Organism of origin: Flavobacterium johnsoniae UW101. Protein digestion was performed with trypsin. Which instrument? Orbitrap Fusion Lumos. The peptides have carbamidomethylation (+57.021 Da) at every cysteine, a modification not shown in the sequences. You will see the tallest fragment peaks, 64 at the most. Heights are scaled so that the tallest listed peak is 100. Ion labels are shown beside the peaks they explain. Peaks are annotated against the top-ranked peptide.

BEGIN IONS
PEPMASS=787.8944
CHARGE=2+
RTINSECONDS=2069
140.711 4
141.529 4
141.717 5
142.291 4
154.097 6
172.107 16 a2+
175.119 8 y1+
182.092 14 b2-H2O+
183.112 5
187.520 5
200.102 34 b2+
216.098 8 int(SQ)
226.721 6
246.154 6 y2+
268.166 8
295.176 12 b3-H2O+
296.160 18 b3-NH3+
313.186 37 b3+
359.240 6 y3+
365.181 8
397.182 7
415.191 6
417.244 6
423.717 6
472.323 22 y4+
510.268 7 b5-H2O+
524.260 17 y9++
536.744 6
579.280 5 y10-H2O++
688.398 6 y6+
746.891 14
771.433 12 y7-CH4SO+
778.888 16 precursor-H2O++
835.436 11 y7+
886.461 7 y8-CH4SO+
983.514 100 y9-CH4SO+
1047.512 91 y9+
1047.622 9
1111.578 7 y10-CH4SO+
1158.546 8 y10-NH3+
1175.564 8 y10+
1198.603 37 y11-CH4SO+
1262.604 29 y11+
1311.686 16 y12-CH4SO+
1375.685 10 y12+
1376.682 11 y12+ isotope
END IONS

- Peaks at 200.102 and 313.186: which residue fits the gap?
  A gap of 113.084 fits leucine or isoleucine (L/I), residue mass 113.084.

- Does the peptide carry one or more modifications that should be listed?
  Yes. Modification entry: oxidation on M8.

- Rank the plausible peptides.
  QAISQPDM(ox)TDLLAR
Estimated probability: 99%

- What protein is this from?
  Uncharacterized protein (Fjoh_0562, A5FMH5), residues 16 to 29.

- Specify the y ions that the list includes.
  y1, y2, y3, y4, y6, y7, y9, y10, y11 and y12.

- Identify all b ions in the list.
  b2 and b3.